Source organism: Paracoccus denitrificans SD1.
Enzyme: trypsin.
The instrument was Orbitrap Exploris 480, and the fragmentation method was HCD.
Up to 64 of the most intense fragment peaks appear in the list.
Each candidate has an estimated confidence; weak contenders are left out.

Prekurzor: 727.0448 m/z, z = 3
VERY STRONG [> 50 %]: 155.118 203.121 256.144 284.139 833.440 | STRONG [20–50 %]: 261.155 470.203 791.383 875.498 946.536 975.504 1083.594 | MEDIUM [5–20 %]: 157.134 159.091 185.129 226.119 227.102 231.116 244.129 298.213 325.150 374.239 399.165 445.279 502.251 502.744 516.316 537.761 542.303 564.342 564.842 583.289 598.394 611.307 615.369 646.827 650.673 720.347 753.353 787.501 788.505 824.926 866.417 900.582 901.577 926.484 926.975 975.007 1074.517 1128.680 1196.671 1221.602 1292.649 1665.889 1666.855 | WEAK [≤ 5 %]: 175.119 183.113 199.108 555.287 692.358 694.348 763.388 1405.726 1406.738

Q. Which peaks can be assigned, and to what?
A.
- 833.440: y15++
- 284.139: internal PW
- 256.144: internal PW-CO
- 203.121: a2+
- 875.498: y8+
- 1083.594: y10+
- 261.155: y2+
- 470.203: internal PDWA
- 946.536: y9+
- 975.504: y17++ iso1
- 159.091: imm W
- 231.116: b2+
- 720.347: internal PDWAIH
- 975.007: y17++
- 583.289: internal PDWAI
- 399.165: internal WPD
- 445.279: y4+
- 516.316: y5+
- 374.239: y3+
- 1196.671: y11+
- 1665.889: y15+
- 185.129: internal AI
- 926.484: y16++
- 542.303: y10++
- 611.307: b5+
- 244.129: y2-NH3+
- 824.926: y15-NH3++
- 157.134: internal AI-CO

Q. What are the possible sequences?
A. VMPWPDWAIHAPYVAAINK
Conf.: very high, 99%

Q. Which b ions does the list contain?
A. b2 and b5.

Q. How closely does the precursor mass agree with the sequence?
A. We calculate m/z 727.0434, so the error is +1.9 ppm.

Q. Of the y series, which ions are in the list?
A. y2, y3, y4, y5, y8, y9, y10, y11, y15, y16 and y17.